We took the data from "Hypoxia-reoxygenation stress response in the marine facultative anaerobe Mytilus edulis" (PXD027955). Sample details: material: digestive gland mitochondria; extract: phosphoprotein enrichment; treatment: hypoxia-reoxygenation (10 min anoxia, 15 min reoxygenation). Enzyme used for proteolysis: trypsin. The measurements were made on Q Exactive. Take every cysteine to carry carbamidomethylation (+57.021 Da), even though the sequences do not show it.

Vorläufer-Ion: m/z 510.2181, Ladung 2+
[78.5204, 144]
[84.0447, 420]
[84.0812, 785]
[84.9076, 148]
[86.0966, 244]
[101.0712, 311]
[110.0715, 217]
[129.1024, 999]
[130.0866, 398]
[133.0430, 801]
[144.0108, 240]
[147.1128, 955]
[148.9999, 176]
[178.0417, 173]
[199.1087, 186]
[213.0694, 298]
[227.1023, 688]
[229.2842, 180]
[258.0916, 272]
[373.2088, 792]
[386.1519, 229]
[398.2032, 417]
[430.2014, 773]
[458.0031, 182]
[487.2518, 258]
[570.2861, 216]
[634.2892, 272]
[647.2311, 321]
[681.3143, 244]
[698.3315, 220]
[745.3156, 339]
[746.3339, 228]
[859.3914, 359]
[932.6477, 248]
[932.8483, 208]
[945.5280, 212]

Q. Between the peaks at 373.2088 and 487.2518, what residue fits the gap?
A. Difference 114.0430, in line with asparagine (N) (residue mass 114.0429).

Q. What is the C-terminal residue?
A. It is lysine (K).

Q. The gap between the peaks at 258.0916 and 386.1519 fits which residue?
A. A residue mass of 128.0586, that of glutamine (Q), matches the observed gap of 128.0603.

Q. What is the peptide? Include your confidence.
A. CPQM[Oxidation]NPEK
Confidence: 0.99

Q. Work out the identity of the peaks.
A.
immonium E-18: 84.0447
immonium K-17: 84.0812
immonium Q: 101.0712
y1-18: 129.1024
y1-17: 130.0866
a1: 133.0430
y1: 147.1128
PE-28 internal: 199.1087
PE internal: 227.1023
b2: 258.0916
y3: 373.2088
b3: 386.1519
y7-64(2+): 398.2032
y7(2+): 430.2014
y4: 487.2518
y5-64: 570.2861
y5: 634.2892
b5: 647.2311
y6-17: 745.3156
y7: 859.3914

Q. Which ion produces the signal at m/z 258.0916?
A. Ion: b2. m/z: 258.0916. Corresponds to the first 2 residues (CP), charge 1+.

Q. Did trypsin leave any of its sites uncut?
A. Zero.

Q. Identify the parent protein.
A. Glycylpeptide N-tetradecanoyltransferase (MEDL_43, A0A8S3PP09), residues 541 to 548.

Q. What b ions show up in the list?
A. b2, b3 and b5.